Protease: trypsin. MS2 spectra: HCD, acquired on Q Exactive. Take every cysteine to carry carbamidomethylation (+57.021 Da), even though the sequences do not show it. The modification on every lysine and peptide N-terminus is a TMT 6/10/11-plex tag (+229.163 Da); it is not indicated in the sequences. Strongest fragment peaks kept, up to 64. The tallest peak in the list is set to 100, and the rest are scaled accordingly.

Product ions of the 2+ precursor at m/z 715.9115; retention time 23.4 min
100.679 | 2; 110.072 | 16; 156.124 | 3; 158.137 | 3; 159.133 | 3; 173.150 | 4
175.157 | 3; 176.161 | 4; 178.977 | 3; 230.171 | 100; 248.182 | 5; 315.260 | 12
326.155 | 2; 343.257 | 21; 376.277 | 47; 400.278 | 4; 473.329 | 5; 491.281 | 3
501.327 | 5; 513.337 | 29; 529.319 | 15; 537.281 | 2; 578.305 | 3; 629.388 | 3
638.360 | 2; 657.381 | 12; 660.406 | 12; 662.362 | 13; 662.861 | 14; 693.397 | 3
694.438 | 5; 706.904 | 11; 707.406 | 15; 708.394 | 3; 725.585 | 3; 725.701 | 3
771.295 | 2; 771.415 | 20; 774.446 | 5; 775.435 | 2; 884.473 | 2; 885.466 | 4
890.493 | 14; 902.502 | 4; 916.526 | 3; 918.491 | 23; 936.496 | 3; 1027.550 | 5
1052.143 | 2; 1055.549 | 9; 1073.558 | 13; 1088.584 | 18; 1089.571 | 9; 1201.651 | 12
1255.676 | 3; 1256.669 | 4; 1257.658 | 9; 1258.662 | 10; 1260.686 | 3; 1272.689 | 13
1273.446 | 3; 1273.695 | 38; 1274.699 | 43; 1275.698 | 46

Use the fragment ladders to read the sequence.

The neutral mass calculated from the precursor m/z 715.9115 and charge 2+ is 1429.808 Da.

Beginning at water plus a proton (19.018), read the y ions from the C-terminus:
y1 376.277: +357.259 = K(+229.16)
y2 513.337: +137.060 = H
y3 660.406: +147.069 = F
y4 774.446: +114.040 = N
y5 902.502: +128.056 = Q
y? 1088.584: +186.082 = a gap that may be W, or A + D, or E + G, or S + V (this step gives no order)
Step from the last y ion to MH+: 342.23 = L/I with the terminal +229.16

From a start of one proton (1.007), the b ions read from the N-terminal end:
b1 343.257: +342.250 = L/I with the terminal +229.16
b2 400.278: +57.021 = G
b3 529.319: +129.041 = E
b4 657.381: +128.062 = Q
b5 771.415: +114.034 = N
b6 918.491: +147.076 = F
b7 1055.549: +137.058 = H
Mass difference, last b ion to MH+ minus H2O: 357.26 = K(+229.16)

LGEQNFHK matches; calculated mass 1429.808 Da. Caveat: nothing in these steps tells L from I.

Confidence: near certain, 99%
Ion assignments:
m/z 110.072: immonium H
m/z 230.171: cleaved tag
m/z 315.260: a1
m/z 343.257: b1
m/z 376.277: y1
m/z 400.278: b2
m/z 501.327: a3
m/z 513.337: y2
m/z 529.319: b3
m/z 629.388: a4
m/z 657.381: b4
m/z 660.406: y3
m/z 706.904: parent-H2O^2
m/z 707.406: parent-NH3^2
m/z 771.415: b5
m/z 774.446: y4
m/z 890.493: a6
m/z 902.502: y5
m/z 918.491: b6
m/z 1027.550: a7
m/z 1055.549: b7
m/z 1088.584: y7